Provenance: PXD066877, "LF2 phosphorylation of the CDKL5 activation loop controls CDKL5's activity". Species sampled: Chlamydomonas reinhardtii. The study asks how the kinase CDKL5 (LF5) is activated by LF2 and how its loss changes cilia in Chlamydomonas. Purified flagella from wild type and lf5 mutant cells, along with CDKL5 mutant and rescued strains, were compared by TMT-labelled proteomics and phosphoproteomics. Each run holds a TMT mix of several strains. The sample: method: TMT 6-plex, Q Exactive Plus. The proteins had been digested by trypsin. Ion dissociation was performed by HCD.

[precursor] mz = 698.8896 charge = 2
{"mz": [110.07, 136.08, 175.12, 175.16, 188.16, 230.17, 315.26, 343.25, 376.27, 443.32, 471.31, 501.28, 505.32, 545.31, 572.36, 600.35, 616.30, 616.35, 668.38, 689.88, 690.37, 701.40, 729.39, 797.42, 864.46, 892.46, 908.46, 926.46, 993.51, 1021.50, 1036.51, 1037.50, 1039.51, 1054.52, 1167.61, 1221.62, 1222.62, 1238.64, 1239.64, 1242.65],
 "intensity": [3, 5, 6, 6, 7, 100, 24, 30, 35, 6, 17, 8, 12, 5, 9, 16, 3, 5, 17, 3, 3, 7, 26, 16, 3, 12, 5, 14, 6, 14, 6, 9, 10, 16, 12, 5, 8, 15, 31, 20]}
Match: (+229.16)-LQEEYEK(+229.16)
P(correct): 99%
Modifications: a TMT 6/10/11-plex tag on the N-terminus and a TMT 6/10/11-plex tag on K7 | Bonds covered: 6 of 6 | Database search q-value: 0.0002 | Source protein: Uncharacterized protein (CHLRE_15g639100v5, A0A2K3CWR1) | Residues: 455-461 | Organism: Chlamydomonas reinhardtii | Observed mass: 1395.765 Da | Stretches of unproven order: none
Peak assignments: imm. Y = 136.08; intact tag = 230.17; a1 = 315.26; b1 = 343.25; y1 = 376.27; a2 = 443.32; b2 = 471.31; y2 = 505.32; a3 = 572.36; b3 = 600.35; y3 = 668.38; prec-18(2+) = 689.88; prec-17(2+) = 690.37; a4 = 701.40; b4 = 729.39; y4 = 797.42; a5 = 864.46; b5 = 892.46; y5-18 = 908.46; y5 = 926.46; a6 = 993.51; b6 = 1021.50; y6-18 = 1036.51; y6-17 = 1037.50; y6 = 1054.52